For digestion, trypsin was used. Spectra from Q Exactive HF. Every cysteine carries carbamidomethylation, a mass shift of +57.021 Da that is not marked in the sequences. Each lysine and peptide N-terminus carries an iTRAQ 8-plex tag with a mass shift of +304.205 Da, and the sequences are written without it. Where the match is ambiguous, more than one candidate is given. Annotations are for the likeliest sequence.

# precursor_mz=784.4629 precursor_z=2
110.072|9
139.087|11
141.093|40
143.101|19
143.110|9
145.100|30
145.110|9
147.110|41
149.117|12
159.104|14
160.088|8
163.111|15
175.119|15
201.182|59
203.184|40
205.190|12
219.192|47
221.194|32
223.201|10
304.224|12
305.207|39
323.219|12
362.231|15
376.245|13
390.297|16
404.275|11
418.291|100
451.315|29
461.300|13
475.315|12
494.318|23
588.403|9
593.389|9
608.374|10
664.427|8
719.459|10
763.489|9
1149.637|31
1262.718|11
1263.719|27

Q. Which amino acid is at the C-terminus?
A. Lysine, written K.

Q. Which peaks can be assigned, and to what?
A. 451.32 is y_1, 418.29 is b_1, 475.32 is b_2, 588.40 is b_3, 390.30 is a_1

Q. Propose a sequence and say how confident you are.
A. LGLASENQK - 98%

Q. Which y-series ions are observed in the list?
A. y1.

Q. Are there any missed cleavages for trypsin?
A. No.